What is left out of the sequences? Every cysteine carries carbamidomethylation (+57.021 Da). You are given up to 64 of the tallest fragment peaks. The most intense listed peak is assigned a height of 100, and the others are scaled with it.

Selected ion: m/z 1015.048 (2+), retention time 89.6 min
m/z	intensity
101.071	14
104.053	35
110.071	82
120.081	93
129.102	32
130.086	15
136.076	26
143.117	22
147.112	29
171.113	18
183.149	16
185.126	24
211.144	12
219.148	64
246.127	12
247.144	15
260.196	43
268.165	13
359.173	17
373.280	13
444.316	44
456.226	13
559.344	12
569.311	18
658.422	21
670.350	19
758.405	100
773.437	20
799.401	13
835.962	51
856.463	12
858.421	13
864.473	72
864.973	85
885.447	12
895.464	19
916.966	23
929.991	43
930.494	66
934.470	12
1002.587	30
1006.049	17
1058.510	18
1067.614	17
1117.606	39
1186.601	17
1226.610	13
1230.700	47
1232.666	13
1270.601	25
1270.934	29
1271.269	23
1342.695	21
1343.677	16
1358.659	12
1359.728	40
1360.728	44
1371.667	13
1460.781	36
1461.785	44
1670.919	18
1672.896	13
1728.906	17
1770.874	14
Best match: GLMGPLTELDTKDVDALLK
Reliability: near certain
Backbone bonds with an ion: 16 of 18; Observed mass: 2028.081 Da
What each peak is:
104.053	immonium M
129.102	y1-H2O
130.086	y1-NH3
143.117	a2
147.112	y1
171.113	b2
183.149	PL-CO internal
185.126	AL internal
211.144	PL internal
260.196	y2
268.165	GPL internal
359.173	b4
373.280	y3
444.316	y4
456.226	b5
559.344	y5
569.311	b6
670.350	b7
773.437	y7
799.401	b8
835.962	y15++
864.473	y16++
864.973	y16++ iso1
885.447	b17++
929.991	y17++
930.494	y17++ iso1
1002.587	y9
1006.049	precursor-H2O++
1117.606	y10
1230.700	y11
1342.695	y12-NH3
1343.677	a13
1359.728	y12
1360.728	y12 iso1
1371.667	b13
1460.781	y13
1461.785	y13 iso1
1670.919	y15

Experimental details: In terms of species, the sample is from Homo sapiens. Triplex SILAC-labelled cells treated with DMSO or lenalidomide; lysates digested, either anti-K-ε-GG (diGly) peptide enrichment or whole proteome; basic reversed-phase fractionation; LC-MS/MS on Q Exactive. Sample details: extract: whole proteome; method: triplex SILAC (light/medium/heavy), basic reversed-phase fractionation, Q Exactive; silac mix: light lenalidomide 1 uM, medium lenalidomide 10 uM, heavy DMSO; fraction: 15. Enzyme used for proteolysis: trypsin. Fragmented by HCD.